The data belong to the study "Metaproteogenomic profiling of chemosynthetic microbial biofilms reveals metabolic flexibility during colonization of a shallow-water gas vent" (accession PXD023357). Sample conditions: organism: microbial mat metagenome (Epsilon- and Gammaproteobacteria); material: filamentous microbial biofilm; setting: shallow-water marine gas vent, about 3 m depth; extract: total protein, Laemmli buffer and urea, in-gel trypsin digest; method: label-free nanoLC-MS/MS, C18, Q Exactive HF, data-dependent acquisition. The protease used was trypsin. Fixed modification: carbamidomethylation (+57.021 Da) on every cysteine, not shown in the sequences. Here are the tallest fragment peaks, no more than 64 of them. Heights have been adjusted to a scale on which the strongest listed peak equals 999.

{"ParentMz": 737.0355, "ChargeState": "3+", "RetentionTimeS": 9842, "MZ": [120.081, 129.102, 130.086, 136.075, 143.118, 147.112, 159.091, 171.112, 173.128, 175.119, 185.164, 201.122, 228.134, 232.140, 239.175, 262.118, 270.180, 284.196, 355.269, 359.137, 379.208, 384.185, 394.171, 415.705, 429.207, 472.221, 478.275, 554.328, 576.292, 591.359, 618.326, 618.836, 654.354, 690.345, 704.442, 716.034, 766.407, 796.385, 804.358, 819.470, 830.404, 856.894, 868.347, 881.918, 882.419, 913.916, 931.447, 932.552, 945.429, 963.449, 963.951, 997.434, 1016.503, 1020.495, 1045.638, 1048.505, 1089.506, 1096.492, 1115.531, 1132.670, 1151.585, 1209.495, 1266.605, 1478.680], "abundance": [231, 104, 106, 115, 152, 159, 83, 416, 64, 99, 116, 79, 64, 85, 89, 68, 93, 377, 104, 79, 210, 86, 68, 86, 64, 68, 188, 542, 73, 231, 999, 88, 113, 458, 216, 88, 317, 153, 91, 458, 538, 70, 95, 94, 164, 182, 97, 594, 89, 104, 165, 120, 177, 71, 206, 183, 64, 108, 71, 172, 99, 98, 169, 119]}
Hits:
1. IGLVNFLEGIGIDPDPNM[Oxidation]IK with a calcium ion in place of two protons (+37.947 Da); the site is not settled 85%
2. another sequence or form 15%
Observed mass: 2208.085 Da
Annotated peaks: 120.081 = imm(F), 129.102 = y1-H2O, 130.086 = y1-NH3, 143.118 = a2, 147.112 = y1, 171.112 = b2, 228.134 = GIG internal, 270.180 = GLV internal, 284.196 = b3, 359.137 = PNM[Oxidation] internal, 415.705 = y7²⁺, 472.221 = PNM[Oxidation]I internal, 554.328 = y5-CH4SO, 618.326 = y5, 766.407 = y7-CH4SO, 830.404 = y7, 856.894 = y15²⁺, 881.918 = y16-CH4SO²⁺, 882.419 = y16-CH4SO²⁺+i, 913.916 = y16²⁺, 931.447 = y17-CH4SO²⁺, 945.429 = y8, 963.449 = y17²⁺, 963.951 = y17²⁺+i, 1016.503 = y19-CH4SO²⁺, 1048.505 = y19²⁺, 1115.531 = y10